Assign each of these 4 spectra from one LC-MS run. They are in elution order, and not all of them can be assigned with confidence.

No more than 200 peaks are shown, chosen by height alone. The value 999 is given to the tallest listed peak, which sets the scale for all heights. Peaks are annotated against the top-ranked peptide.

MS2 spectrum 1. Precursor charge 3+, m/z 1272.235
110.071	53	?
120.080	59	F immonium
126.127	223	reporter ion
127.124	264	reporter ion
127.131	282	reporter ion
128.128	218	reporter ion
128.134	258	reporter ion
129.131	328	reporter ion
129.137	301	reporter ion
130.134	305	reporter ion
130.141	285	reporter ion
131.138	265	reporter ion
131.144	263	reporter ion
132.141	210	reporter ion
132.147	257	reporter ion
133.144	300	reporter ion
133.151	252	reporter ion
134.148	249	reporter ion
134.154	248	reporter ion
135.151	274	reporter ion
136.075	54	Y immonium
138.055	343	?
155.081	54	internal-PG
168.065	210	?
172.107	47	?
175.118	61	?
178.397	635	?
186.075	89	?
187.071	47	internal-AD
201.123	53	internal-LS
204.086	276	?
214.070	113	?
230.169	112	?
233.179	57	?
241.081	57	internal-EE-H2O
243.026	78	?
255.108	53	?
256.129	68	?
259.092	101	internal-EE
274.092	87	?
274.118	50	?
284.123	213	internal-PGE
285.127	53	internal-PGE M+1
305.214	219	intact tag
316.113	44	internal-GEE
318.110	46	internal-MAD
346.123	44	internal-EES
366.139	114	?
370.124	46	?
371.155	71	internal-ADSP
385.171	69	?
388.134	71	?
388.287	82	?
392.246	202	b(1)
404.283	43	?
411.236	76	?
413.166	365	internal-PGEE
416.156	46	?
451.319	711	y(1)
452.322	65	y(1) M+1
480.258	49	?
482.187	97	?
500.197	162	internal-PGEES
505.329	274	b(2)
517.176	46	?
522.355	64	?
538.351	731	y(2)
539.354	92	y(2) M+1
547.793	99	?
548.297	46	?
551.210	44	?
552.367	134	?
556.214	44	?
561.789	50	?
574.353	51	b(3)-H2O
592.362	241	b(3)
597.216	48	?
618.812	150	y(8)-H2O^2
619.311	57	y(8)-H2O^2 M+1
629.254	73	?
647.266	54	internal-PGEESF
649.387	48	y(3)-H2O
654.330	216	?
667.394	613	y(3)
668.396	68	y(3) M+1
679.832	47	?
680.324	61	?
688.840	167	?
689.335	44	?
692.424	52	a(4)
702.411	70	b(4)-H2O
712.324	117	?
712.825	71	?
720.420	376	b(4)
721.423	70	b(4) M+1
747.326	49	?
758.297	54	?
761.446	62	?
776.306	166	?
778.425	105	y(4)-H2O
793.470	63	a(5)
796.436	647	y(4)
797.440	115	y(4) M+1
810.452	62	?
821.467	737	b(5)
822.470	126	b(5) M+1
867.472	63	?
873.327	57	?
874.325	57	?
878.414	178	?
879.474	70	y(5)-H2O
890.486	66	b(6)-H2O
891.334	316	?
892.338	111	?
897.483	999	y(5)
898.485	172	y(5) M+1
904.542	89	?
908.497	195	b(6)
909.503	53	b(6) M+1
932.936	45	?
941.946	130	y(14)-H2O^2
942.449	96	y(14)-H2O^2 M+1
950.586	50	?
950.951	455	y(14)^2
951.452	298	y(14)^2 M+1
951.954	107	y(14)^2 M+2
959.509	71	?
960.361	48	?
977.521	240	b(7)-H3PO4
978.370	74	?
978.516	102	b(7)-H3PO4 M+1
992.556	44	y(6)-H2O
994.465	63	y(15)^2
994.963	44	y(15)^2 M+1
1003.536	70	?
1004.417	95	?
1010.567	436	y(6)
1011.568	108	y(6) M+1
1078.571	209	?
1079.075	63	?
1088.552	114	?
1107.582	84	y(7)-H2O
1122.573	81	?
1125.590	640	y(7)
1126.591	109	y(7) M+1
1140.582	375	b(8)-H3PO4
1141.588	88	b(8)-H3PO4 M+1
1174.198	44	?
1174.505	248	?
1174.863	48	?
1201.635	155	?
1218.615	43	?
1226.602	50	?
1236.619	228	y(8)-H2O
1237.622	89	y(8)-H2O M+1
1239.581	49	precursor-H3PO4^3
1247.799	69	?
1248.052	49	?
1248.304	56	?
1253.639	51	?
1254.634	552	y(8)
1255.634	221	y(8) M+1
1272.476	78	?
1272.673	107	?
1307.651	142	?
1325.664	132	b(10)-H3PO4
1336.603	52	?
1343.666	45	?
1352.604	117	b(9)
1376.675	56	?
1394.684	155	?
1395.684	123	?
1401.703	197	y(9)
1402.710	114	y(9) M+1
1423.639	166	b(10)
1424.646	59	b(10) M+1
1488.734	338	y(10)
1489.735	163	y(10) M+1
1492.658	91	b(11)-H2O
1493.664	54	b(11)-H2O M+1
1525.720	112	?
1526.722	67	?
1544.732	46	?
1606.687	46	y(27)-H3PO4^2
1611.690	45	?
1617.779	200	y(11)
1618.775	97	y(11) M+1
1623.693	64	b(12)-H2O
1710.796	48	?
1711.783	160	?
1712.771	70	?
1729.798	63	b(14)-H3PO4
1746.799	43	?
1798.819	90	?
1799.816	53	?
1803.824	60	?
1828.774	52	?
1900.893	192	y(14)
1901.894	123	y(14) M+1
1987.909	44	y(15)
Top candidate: [TMTpro]-SLSQTSS[Phospho]YNASMADSPGEESFEDLTEESK[TMTpro]
Confidence: 95%
Calculated monoisotopic mass: 3813.6949 Da
Bond coverage: 21 of 28
Source protein: Protein FAN (NSMAF, Q92636)
Order not shown by the fragments: S7-N9, S11-D14, P16-E18

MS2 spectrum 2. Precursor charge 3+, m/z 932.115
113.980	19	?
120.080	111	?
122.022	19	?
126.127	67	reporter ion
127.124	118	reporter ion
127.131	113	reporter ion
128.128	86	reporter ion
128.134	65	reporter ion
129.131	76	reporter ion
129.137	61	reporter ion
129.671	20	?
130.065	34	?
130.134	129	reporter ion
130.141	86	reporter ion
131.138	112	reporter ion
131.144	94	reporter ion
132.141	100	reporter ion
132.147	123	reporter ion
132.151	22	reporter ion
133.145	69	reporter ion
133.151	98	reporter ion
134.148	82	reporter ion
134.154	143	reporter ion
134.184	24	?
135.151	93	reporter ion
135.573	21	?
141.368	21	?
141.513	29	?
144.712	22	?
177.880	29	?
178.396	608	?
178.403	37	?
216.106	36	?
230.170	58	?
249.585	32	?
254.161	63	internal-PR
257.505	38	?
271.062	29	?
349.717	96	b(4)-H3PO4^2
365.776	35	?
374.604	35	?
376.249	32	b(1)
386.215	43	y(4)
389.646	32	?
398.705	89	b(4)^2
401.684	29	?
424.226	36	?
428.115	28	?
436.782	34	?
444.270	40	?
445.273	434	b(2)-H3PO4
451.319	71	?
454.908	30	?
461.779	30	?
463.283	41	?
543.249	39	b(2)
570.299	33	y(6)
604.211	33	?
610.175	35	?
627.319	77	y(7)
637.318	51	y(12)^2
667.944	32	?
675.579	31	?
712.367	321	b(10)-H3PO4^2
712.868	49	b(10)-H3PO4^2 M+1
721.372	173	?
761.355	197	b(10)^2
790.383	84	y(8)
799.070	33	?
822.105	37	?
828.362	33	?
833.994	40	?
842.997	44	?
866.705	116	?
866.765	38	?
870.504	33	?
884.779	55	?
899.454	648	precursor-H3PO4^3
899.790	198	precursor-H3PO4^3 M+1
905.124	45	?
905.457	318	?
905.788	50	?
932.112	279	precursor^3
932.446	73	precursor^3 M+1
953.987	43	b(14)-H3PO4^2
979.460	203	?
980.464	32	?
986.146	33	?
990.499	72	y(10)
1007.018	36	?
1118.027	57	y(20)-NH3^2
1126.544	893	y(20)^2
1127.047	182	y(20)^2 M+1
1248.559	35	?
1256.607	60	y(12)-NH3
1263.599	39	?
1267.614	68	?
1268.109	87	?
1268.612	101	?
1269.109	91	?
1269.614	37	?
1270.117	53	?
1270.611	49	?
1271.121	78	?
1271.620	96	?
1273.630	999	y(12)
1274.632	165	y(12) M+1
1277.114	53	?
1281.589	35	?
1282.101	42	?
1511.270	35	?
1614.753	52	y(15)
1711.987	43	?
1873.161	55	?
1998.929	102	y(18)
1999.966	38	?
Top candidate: [TMTpro]-AS[Phospho]PRPWTPEDPWSLYGPSPGGR
Confidence: 90%
Calculated monoisotopic mass: 2793.3237 Da
Bond coverage: 10 of 21
Source protein: Nuclear factor of activated T-cells, cytoplasmic 4 (NFATC4, Q14934)
Order not shown by the fragments: P3-R4, P5-T7, P8-D10, P11-W12, S13-L14, P17-S18, P19-R22

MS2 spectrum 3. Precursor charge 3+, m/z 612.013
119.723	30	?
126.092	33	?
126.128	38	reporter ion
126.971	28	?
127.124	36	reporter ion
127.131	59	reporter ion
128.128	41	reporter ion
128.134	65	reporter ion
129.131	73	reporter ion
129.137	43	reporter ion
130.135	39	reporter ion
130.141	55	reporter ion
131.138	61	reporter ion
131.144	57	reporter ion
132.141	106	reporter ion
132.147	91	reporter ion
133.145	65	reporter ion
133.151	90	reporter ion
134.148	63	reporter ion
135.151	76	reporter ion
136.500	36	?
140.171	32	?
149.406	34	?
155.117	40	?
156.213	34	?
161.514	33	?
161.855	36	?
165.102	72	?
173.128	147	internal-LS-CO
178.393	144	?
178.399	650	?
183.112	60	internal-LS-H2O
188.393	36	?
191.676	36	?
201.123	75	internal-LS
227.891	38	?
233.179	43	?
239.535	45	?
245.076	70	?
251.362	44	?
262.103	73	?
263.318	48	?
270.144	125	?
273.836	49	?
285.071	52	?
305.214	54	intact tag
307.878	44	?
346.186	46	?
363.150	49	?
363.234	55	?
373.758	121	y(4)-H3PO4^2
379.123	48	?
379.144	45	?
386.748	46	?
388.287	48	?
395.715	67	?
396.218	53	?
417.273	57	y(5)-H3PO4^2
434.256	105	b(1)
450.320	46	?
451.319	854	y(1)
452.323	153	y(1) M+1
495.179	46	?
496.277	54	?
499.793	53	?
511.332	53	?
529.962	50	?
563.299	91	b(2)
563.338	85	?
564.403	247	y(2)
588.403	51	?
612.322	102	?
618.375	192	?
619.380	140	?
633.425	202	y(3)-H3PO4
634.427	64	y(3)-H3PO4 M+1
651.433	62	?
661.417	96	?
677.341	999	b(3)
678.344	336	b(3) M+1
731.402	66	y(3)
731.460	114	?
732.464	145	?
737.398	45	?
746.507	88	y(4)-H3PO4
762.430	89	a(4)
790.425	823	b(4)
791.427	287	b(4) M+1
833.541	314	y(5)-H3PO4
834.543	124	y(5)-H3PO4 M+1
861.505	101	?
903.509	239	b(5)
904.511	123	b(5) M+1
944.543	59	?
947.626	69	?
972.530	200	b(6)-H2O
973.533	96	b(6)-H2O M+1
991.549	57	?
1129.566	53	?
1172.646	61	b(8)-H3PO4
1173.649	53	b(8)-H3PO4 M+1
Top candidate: [TMTpro]-EENILSLS[Phospho]LK[TMTpro]
Confidence: 98%
Calculated monoisotopic mass: 1833.0146 Da
Bond coverage: 8 of 9
Source protein: NEDD4-binding protein 2 (N4BP2, Q86UW6)
Order not shown by the fragments: S6-L7

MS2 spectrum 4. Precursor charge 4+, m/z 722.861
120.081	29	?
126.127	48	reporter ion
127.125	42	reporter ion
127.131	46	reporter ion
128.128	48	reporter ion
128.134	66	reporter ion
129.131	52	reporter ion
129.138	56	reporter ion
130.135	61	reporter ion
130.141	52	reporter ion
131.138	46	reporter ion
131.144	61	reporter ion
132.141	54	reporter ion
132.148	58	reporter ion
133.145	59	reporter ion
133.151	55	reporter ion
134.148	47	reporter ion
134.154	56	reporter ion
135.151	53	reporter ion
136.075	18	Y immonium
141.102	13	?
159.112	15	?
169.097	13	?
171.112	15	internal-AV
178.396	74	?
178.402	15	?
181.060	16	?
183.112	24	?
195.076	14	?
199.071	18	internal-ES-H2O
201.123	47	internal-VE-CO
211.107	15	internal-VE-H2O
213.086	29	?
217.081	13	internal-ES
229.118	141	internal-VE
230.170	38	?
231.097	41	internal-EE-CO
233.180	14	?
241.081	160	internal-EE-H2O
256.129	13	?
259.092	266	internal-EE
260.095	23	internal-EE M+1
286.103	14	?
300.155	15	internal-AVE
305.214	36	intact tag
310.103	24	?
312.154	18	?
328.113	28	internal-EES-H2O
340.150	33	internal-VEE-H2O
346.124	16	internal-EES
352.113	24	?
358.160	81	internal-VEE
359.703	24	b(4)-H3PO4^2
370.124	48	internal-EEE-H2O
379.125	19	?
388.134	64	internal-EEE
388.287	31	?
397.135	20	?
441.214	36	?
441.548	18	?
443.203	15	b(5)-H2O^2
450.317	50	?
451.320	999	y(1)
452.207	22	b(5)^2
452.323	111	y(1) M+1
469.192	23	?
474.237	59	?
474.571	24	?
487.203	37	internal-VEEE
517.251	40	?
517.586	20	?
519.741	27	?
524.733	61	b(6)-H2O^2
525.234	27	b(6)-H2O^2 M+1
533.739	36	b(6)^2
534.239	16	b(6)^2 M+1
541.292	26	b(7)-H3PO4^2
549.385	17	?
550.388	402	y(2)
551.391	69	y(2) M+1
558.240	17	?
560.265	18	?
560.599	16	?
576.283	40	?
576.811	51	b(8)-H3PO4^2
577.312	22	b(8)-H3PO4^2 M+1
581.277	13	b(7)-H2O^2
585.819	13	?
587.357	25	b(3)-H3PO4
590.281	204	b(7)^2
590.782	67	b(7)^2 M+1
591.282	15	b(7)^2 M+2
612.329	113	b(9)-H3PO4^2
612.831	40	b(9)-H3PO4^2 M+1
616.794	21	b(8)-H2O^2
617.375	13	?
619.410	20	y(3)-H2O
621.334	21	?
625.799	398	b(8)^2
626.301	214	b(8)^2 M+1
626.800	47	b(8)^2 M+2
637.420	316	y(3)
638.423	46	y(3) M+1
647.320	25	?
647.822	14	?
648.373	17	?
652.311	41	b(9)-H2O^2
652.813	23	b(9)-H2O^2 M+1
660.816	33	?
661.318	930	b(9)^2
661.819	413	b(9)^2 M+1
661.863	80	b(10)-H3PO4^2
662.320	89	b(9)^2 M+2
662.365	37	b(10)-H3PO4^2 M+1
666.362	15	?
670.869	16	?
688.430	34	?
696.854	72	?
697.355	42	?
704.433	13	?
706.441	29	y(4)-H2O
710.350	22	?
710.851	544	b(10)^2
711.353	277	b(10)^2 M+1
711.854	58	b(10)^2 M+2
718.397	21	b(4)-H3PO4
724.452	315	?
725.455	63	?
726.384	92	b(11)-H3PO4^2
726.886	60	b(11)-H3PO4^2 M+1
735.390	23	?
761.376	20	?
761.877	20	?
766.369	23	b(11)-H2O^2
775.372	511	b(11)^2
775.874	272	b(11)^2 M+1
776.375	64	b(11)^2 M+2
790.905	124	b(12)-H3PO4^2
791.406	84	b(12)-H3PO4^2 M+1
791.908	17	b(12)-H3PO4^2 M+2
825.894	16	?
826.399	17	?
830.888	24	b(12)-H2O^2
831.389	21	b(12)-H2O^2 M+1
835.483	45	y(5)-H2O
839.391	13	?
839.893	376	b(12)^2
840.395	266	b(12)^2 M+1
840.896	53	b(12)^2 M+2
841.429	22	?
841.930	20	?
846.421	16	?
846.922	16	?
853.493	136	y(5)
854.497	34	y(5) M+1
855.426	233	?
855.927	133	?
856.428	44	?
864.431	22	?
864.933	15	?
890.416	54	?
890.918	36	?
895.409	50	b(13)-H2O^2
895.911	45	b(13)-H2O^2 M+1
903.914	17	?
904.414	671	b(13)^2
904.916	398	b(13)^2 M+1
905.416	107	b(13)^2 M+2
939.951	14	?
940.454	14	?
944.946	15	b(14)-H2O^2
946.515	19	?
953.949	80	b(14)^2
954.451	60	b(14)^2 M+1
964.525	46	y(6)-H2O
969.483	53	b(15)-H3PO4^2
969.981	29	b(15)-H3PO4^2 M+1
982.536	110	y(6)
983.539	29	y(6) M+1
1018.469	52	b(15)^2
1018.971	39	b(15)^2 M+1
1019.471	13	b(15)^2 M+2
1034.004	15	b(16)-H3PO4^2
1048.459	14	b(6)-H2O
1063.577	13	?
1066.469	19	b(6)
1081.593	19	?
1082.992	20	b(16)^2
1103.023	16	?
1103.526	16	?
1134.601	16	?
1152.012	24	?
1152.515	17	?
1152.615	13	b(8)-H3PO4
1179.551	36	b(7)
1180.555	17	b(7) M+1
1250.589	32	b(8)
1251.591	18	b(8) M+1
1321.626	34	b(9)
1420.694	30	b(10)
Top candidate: [TMTpro]-RGS[Phospho]MSYLAAVEEEVEESSVK[TMTpro]
Confidence: 70%
Alternative assignments: [TMTpro]-RGSMS[Phospho]YLAAVEEEVEESSVK[TMTpro], probability 25%
Positional isomers that this scan does not fully resolve.
Source protein: Nesprin-2 (SYNE2, Q8WXH0)

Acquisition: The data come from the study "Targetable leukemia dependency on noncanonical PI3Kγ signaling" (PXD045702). The sample comes from Homo sapiens. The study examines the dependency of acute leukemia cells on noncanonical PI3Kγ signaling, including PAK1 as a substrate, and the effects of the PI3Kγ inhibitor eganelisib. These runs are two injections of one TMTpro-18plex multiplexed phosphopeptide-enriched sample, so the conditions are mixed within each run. Sample details: extract: phosphopeptide enrichment (Fe-NTA). Protein cleavage by trypsin. Acquisition: HCD on Orbitrap Fusion Lumos.